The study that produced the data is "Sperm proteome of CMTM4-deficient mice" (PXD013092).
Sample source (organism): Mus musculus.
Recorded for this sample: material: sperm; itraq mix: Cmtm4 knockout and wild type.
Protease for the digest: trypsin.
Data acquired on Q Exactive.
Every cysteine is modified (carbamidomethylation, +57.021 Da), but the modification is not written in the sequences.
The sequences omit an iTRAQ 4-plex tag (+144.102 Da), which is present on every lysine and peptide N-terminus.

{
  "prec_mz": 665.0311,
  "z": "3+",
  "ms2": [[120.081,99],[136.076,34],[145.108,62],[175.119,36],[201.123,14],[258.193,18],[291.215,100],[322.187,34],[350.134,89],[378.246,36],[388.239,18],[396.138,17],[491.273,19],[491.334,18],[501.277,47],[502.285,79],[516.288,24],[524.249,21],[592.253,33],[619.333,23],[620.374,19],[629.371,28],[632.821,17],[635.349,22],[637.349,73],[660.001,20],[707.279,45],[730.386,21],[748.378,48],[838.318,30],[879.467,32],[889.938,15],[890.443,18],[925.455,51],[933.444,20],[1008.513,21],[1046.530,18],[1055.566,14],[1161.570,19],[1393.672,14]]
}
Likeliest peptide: QAFQELQGDLVELSK
Certainty: near certain, 99%
Modified residues: only the fixed ones; Mass error: -2.8 ppm; Matched intensity: 34%; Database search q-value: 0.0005; Residues the ladder does not order: Q1-F3, L6-G8, L10-V11
Fragment annotation: 120.081 = imm. F; 145.108 = tag ion; 291.215 = y1; 378.246 = y2; 491.273 = b3; 491.334 = y3; 619.333 = b4; 620.374 = y4; 748.378 = b5; 1046.530 = b8; 1161.570 = b9